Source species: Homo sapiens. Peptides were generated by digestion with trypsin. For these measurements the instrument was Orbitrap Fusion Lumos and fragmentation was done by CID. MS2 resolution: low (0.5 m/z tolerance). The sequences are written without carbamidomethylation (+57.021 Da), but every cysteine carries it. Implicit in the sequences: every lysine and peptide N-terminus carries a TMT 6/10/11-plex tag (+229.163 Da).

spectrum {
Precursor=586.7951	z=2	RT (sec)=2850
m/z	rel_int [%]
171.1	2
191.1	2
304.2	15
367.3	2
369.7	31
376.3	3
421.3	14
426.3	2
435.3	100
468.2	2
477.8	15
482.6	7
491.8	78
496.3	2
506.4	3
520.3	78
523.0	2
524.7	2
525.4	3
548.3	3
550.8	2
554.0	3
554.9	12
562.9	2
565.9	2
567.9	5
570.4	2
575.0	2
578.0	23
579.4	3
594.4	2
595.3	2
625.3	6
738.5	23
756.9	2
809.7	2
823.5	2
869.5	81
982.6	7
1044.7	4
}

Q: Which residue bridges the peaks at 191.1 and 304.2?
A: Taking the difference yields 113.1, in agreement with leucine or isoleucine (L/I), residue mass 113.1.

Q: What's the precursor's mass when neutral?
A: With 1.00728 as the proton mass, (m/z − 1.00728) × 2 = 1171.576 Da.

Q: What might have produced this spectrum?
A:
1. HEELMLGD (confidence 0.99)

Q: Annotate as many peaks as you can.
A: 191.1 = y_2 | 304.2 = y_3 | 367.3 = b_1 | 369.7 = b_4^2 | 435.3 = y_4 | 491.8 = b_6^2 | 496.3 = b_2 | 520.3 = b_7^2 | 548.3 = y_5 | 578.0 = precursor-18^2 | 625.3 = b_3 | 738.5 = b_4 | 869.5 = b_5 | 982.6 = b_6